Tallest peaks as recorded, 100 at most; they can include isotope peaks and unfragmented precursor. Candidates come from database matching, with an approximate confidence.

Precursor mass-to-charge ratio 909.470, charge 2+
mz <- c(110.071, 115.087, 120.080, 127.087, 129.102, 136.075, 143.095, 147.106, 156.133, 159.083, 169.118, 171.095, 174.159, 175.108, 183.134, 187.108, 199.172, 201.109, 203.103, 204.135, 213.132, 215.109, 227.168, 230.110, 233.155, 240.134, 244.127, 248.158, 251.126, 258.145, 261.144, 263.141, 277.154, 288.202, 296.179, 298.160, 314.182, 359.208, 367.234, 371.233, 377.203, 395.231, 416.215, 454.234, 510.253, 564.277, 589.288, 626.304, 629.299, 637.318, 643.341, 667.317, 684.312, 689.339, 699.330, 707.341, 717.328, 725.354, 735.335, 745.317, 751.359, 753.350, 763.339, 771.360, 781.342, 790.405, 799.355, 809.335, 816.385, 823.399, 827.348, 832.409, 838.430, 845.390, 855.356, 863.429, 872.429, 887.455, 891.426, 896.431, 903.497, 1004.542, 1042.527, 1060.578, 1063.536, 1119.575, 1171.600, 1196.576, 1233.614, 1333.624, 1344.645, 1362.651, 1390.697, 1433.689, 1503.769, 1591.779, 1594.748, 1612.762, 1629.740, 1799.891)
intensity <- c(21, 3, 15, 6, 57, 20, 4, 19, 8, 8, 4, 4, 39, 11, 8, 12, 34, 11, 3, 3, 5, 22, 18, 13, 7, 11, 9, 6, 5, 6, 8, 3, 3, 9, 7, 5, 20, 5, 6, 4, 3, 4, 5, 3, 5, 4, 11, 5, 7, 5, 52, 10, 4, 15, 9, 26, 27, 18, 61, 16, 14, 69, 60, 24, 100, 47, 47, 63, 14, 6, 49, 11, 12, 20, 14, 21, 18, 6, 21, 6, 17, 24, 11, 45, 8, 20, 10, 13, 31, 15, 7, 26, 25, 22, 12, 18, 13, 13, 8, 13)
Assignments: 120.080: immonium F | 288.202: y2 | 367.234: b4-H2O | 626.304: y5-NH3 | 643.341: y5 | 790.405: y6 | 903.497: y7 | 1004.542: y8 | 1119.575: y9 | 1233.614: y10 | 1344.645: y11-H2O | 1362.651: y11 | 1433.689: y12 | 1591.779: y14
Match: LISAAENDTIFPEELR
Probability: 99%
Lower-ranked matches: none
Molecular formula: C80H128N20O28
Share of listed intensity explained: 17%
Residues the ladder does not order: S3-A4, P12-E14, L15-R16

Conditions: Proteins were cut into peptides with trypsin.